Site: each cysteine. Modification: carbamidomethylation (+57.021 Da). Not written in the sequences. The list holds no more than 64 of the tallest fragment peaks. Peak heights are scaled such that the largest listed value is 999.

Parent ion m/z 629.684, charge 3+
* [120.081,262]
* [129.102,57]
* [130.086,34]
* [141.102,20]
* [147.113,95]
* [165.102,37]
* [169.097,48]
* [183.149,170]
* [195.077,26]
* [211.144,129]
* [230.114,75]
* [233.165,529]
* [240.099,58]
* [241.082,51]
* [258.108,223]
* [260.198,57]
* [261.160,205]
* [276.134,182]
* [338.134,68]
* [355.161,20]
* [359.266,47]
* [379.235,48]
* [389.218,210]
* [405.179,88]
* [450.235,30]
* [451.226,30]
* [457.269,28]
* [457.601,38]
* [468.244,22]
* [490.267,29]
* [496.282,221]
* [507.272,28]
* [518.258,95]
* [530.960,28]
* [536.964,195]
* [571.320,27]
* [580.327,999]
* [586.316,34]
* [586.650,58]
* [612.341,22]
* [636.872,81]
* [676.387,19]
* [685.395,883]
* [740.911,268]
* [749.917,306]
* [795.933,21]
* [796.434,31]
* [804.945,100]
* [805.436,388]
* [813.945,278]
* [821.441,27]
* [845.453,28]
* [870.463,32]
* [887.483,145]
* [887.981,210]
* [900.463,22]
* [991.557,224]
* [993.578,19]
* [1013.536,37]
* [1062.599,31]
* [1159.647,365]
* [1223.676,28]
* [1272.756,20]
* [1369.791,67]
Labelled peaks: {"147.11": "y1 +K", "260.20": "y2 +I", "359.27": "y3 +V", "991.56": "y8", "496.28": "y8 2+", "1062.60": "y9 +A", "1159.65": "y10 +P", "580.33": "y10 2+", "636.87": "y11 2+ +L", "1369.79": "y12 +P", "685.40": "y12 2+", "749.92": "y13 2+ +E", "813.95": "y14 2+ +Q", "887.48": "y15 2+ +F", "261.16": "b2 +IF", "389.22": "b3 +Q", "518.26": "b4 +E", "129.10": "y1-H2O", "130.09": "y1-NH3", "457.27": "y4-NH3", "571.32": "y10-H2O 2+", "676.39": "y12-H2O 2+", "740.91": "y13-H2O 2+", "804.95": "y14-H2O 2+", "233.17": "a2", "490.27": "a4", "141.10": "int. PA-CO", "169.10": "int. PA", "183.15": "int. PL-CO", "211.14": "int. PL", "230.11": "int. QE-CO", "240.10": "int. QE-H2O", "258.11": "int. QE", "276.13": "int. FQ", "355.16": "int. QEP", "379.24": "int. PLPA", "405.18": "int. FQE", "468.24": "int. QEPL", "120.08": "immonium F", "887.98": "y15 2+ M+1"}
Top candidate: IFQEPLPAPTYRDVIK 0.99
Elemental formula: C89H139N21O24
Precursor neutral mass: 1886.030 Da

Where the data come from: Conditions of this sample: run type: standard. Fragmentation by HCD. Origin: chemical peptide synthesis.